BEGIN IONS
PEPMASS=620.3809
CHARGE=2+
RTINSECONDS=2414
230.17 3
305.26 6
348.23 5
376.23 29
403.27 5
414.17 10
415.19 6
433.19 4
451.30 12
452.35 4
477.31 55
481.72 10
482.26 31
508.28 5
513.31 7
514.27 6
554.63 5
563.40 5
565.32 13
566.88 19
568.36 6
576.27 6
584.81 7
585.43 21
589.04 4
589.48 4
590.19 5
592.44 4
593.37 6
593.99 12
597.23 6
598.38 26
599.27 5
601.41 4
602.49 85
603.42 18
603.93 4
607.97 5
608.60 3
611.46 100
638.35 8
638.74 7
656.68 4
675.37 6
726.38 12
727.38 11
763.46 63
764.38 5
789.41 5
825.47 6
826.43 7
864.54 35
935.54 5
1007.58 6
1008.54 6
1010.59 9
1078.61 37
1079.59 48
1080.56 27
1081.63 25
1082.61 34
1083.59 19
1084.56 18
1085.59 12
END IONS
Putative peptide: (+304.21)-ATPTGGK(+304.21) - 95%
PTMs: a TMTpro tag on the N-terminus and a TMTpro tag on K7
Elemental formula: C42[13C]14H96N10[15N]4O16
Calculated mass: 1238.7480 Da
Precursor mass error: -0.6 ppm
Share of listed intensity explained: 34%
Backbone bonds with an ion: 5 of 6
Source protein: Lipoprotein (KY5_2283, A0A291Q6E4)
Species: Streptomyces formicae
Fragment assignments: a_1 at 348.23; b_1 at 376.23; y_1 at 451.30; y_1 iso1 at 452.35; b_2 at 477.31; y_2 at 508.28; y_3 at 565.32; precursor-H2O²⁺ at 611.46; b_4 at 675.37; y_5 at 763.46; y_5 iso1 at 764.38; b_6 at 789.41; y_6 at 864.54

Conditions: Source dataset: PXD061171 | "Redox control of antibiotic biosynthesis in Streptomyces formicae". This one is from Streptomyces formicae. Experimental condition: material: whole-cell biomass; medium: SFM agar; time: 5 days growth. Cleaved with trypsin. MS/MS on Orbitrap Eclipse, fragmentation by CID. Fragments were measured at unit resolution, so match them within 0.5 m/z.